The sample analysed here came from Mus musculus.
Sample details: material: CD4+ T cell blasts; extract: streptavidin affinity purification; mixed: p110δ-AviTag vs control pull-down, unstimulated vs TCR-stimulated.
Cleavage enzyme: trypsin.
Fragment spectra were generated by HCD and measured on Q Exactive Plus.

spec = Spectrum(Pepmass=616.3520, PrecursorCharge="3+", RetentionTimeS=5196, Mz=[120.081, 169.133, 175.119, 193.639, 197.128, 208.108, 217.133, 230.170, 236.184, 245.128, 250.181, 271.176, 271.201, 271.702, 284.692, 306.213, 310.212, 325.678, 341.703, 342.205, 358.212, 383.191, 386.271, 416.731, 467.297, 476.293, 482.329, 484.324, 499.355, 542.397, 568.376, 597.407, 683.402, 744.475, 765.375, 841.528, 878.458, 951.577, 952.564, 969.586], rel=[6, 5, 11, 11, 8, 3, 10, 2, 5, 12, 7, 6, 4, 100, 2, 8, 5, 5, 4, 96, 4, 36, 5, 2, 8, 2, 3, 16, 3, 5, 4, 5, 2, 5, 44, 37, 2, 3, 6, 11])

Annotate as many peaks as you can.
m/z 765.375: b4
m/z 841.528: y7
m/z 383.191: b4++
m/z 484.324: y4
m/z 245.128: PF internal
m/z 969.586: y8
m/z 175.119: y1
m/z 193.639: b1++
m/z 217.133: PF-CO internal
m/z 467.297: y4-NH3
m/z 197.128: PV internal
m/z 250.181: b2++
m/z 120.081: imm(F)
m/z 952.564: y8-NH3
m/z 271.176: y2-NH3
m/z 744.475: y6
m/z 169.133: PV-CO internal
m/z 325.678: b3++
m/z 386.271: b1
m/z 310.212: LPV internal
m/z 597.407: y5
m/z 358.212: PFL internal
m/z 499.355: b2
m/z 482.329: b2-NH3
m/z 878.458: b5
m/z 230.170: whole tag

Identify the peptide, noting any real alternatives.
[+229.1629]-RLC[+47.9847]DIQPFLPVLR, probability 90%

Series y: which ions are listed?
y1, y4, y5, y6, y7 and y8.

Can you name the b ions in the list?
b1, b2, b3, b4 and b5.

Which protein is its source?
Phosphatidylinositol 4,5-bisphosphate 3-kinase catalytic subunit delta isoform (Pik3cd, O35904), residues 88 to 100 (other genes whose proteins hold it: 1).